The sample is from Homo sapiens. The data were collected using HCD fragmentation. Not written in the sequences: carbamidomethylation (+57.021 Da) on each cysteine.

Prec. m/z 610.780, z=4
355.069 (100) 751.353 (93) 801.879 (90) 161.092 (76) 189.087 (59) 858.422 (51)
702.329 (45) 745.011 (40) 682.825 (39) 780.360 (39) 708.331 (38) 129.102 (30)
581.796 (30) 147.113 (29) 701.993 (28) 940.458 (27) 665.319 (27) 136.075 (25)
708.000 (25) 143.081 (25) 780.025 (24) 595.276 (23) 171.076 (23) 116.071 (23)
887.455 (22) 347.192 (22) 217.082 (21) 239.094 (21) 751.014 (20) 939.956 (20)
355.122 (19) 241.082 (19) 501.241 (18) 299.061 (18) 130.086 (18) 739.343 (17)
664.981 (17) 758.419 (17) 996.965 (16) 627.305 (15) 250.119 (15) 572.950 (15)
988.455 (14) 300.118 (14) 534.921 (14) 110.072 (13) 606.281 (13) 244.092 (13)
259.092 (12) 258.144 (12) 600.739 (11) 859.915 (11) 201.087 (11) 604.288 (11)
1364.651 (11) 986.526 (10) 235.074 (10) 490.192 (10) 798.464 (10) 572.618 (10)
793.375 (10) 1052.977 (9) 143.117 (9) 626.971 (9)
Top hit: TSEEN[+0.9840]YLTHSDTARIQQAFPM, probability 0.95
PTMs: deamidation on N5
Chemical formula: C104H158N28O38S
Calculated monoisotopic mass: 2439.1013 Da
Intensity explained: 54%
Protein: tRNA (adenine(37)-N6)-methyltransferase (TRMO, Q9BU70)
Location: 226-246
Observed mass: 2439.091 Da
Peak identities: {"y(10)^2": 581.796, "y(12) +SD": 1364.651, "y(12)^2": 682.825, "y(13)^2 +H": 751.353, "y(13)^3": 501.241, "y(14)^2 +T": 801.879, "y(14)^3": 534.921, "y(15)^2 +L": 858.422, "y(15)^3": 572.618, "y(16)^2 +Y": 939.956, "y(16)^3": 626.971, "y(17)^3 +N[+0.9840]": 665.319, "y(18)^3 +E": 708.331, "y(20)^3 +SE": 780.360, "b(2) +TS": 189.087, "b(17)^2": 988.455, "y(14)-NH3^2": 793.375, "y(18)-H2O^2": 1052.977, "b(2)-H2O": 171.076, "b(3)-H2O": 300.118, "a(2)": 161.092, "parent-H2O^4": 606.281, "internal SE": 217.082, "internal EE-H2O": 241.082, "internal EE": 259.092, "immonium H": 110.072, "immonium Y": 136.075, "y(15)^3 13C": 572.950, "y(16)^3 13C": 627.305, "y(16)^2 13C": 940.458}